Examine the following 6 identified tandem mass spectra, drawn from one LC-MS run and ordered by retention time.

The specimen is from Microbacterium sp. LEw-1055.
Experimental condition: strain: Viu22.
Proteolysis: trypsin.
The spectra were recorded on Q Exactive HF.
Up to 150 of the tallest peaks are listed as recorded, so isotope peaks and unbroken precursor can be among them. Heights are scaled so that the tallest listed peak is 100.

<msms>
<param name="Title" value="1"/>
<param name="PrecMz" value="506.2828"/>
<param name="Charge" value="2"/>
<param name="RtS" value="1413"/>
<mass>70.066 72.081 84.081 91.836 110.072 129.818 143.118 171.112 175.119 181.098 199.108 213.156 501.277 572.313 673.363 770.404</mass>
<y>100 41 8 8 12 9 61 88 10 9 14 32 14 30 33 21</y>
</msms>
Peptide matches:
1. AVAPTAGAPTR	0.99
Mods: none; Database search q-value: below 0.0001
Fragment assignments: 70.066: imm. P, 72.081: imm. V, 143.118: a2, 171.112: b2, 175.119: y1, 181.098: internal-PT-H2O, 199.108: internal-PT, 501.277: y5, 572.313: y6, 673.363: y7

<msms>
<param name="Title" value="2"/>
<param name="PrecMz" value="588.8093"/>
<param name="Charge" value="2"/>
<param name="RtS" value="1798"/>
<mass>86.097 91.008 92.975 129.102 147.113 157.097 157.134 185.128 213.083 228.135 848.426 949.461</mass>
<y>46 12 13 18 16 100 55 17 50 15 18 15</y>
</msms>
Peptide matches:
1. VGATSTDEAVVK	0.90
Mods: none; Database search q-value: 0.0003
Fragment assignments: 129.102: a2, 147.113: y1, 157.097: b2, 228.135: b3, 848.426: y8

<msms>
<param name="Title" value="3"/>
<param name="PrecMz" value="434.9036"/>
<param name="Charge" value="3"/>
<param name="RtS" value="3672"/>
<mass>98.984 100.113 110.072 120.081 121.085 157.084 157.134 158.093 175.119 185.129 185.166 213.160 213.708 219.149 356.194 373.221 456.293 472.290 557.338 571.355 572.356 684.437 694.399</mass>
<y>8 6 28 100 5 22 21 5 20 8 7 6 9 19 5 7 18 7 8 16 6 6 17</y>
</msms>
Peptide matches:
1. VFGGTFHTPAIR	0.90
Mods: none; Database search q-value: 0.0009
Fragment assignments: 110.072: imm. H, 120.081: imm. F, 121.085: imm. F isotope, 158.093: y1-NH3, 175.119: y1, 219.149: a2, 456.293: y4, 557.338: y5, 694.399: y6
Probable co-eluting peptide: ALIVVPTR (2+, m/z 434.78): 185.129: b2, 373.221: y3, 472.290: y4, 571.355: y5, 684.437: y6

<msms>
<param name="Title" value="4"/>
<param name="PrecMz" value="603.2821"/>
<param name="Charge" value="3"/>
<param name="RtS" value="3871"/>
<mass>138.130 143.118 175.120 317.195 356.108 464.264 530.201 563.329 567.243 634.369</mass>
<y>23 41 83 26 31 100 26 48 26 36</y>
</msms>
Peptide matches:
1. GDHGYVTEEDAAVFAAR	0.90
Mods: none; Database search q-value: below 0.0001
Fragment assignments: 175.120: y1, 317.195: y3, 464.264: y4, 530.201: b5, 563.329: y5, 634.369: y6

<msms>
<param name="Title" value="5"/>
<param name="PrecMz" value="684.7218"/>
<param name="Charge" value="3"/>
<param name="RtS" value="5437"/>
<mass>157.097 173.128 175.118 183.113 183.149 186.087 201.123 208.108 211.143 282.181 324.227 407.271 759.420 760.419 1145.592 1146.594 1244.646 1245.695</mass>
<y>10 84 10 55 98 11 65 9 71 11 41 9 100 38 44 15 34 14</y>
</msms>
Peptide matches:
1. VTVGQPILVGTLDPKEVMR	0.90
Mods: none; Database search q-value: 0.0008
Fragment assignments: 157.097: internal-VG, 173.128: a2, 175.118: y1, 183.113: b2-H2O, 183.149: internal-PI-CO, 186.087: internal-GQ, 201.123: b2, 211.143: internal-PI, 282.181: b3-H2O, 324.227: internal-PIL, 759.420: y6, 760.419: y6 isotope, 1145.592: y10, 1146.594: y10 isotope, 1244.646: y11

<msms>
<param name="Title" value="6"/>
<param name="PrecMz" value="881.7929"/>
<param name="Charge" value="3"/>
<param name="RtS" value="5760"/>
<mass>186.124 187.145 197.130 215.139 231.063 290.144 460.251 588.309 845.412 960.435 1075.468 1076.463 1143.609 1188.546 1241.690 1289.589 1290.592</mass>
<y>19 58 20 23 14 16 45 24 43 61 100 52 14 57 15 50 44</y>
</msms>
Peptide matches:
1. VALDTGKPVGFGVLTLDDEQQGLDR	0.90
Mods: none; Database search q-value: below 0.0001
Fragment assignments: 186.124: internal-GK, 187.145: internal-LT-CO, 197.130: internal-PV, 215.139: internal-LT, 231.063: internal-DD, 290.144: y2, 460.251: y4, 588.309: y5, 845.412: y7, 960.435: y8, 1075.468: y9, 1076.463: y9 isotope, 1188.546: y10, 1241.690: b13, 1289.589: y11, 1290.592: y11 isotope